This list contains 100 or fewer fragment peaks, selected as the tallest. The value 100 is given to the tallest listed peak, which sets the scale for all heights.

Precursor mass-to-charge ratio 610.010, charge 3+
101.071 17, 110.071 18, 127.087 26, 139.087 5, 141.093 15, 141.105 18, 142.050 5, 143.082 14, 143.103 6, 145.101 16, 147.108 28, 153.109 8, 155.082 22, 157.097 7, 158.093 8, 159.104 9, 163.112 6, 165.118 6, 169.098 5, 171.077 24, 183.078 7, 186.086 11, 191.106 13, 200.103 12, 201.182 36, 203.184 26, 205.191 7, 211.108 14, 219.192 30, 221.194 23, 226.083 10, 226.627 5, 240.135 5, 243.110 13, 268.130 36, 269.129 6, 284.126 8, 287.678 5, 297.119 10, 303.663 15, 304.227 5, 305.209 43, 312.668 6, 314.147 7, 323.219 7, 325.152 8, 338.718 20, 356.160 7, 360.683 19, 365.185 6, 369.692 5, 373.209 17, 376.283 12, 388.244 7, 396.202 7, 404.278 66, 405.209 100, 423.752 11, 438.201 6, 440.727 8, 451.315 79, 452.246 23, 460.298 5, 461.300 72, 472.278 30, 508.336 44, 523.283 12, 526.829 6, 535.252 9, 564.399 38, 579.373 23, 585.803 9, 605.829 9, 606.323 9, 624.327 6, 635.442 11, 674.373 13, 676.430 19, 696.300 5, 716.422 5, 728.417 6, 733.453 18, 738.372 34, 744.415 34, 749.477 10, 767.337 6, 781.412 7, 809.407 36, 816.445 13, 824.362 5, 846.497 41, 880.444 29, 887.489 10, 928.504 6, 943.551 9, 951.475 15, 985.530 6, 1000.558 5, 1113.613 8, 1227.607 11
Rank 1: [iTRAQ8plex]-M[Oxidation]ATNAAAQNAIK[iTRAQ8plex] 99%
PTMs: an iTRAQ 8-plex tag on the N-terminus, oxidation on M1 and an iTRAQ 8-plex tag on K12; Chemical formula: C63[13C]14H134N22[15N]2O24S; Theoretical neutral mass: 1827.0134 Da; Cleavages seen: 10 of 11; Precursor neutral mass: 1827.008 Da
Annotated peaks:
101.071 → imm. Q
305.209 → intact tag
451.315 → y1
452.246 → b1
523.283 → b2
564.399 → y2
606.323 → b3-H2O
624.327 → b3
674.373 → b4-CH4SO
738.372 → b4
749.477 → y4
781.412 → a5
809.407 → b5
816.445 → b6-CH4SO
880.444 → b6
887.489 → b7-CH4SO
951.475 → b7

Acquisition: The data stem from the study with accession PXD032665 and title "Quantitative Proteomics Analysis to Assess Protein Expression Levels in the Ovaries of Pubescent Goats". Sample origin: Capra hircus. Sample conditions: strain: Anhui white goat; material: ovary; itraq mix: prepubertal and pubertal ovaries. Proteins were proteolysed with trypsin. Instrument used: Q Exactive HF.